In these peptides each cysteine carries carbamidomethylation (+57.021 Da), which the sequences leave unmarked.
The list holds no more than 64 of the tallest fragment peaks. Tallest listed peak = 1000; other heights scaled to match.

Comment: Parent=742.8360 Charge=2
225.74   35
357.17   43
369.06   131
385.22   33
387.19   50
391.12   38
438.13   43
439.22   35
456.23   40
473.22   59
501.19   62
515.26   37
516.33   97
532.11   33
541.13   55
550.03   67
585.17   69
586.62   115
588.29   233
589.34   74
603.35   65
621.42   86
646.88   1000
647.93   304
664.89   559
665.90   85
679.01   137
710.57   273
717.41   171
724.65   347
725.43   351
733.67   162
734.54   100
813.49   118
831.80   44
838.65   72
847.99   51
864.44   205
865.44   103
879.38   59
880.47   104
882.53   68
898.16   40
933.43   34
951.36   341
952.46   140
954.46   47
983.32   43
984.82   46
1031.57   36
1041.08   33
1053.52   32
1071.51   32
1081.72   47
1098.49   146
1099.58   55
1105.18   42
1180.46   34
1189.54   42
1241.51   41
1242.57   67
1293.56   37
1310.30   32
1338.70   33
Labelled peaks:
m/z 473.22: y4
m/z 588.29: y5 +D
m/z 717.41: y6 +E
m/z 864.44: y7 +F
m/z 951.36: y8 +S
m/z 1098.49: y9 +F
m/z 1241.51: y10 +E(+14.02)
m/z 387.19: b3 +ENE(+14.02)
m/z 456.23: y4-NH3
m/z 933.43: y8-H2O
m/z 369.06: b3-H2O
m/z 516.33: b4-H2O
m/z 603.35: b5-H2O
m/z 879.38: b7-H2O
m/z 880.47: b7-NH3
m/z 1180.46: b10-NH3
m/z 1293.56: b11-NH3
m/z 621.42: y10++ or b5
m/z 733.67: precursor-H2O++
m/z 589.34: y5 M+1
m/z 865.44: y7 M+1
m/z 952.46: y8 M+1
m/z 1099.58: y9 M+1
Leading candidate: ENE(+14.02)FSFEDNAIR, 80% / E(+14.02)NEFSFEDNAIR, 10%

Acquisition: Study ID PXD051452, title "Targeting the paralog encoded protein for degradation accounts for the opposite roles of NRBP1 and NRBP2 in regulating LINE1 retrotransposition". Sampled organism(s): Homo sapiens. Recorded for this sample: strain: MCF-7; material: cells; extract: immunoprecipitate, in-gel trypsin digest. Cleaved with trypsin. Fragments were measured at unit resolution, so match them within 0.5 m/z.